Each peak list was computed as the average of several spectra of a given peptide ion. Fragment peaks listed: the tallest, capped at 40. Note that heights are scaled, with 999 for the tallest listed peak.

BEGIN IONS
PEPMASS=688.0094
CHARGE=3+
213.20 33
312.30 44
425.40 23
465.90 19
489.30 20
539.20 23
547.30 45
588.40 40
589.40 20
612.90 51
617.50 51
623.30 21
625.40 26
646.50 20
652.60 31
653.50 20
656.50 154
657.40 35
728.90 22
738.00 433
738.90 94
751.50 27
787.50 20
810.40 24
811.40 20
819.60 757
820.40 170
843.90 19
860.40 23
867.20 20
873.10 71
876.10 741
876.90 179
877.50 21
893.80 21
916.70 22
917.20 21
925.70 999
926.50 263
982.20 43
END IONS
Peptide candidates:
1) VLVLYYSMYGHIETM[+15.9949]AR | 95%
Mods: oxidation on M15
Formula: C94H144N22O26S2
Bond coverage: 9 of 16
Protein's organism: Escherichia coli
Order not shown by the fragments: Y9-I12, E13-R17
Marked peaks:
213.20,b2+
312.30,b3+
425.40,b4+
547.30,y9++
588.40,b5+
589.40,b5+ isotope
612.90,y10++
623.30,y5+
656.50,y11++
728.90,y12-H2O++
738.00,y12++
751.50,b6+
819.60,y13++
876.10,y14++
925.70,y15++
982.20,y16++

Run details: Sample: Escherichia coli. Fragmentation used: CID. Low-resolution MS/MS; allow 0.5 m/z on fragment masses.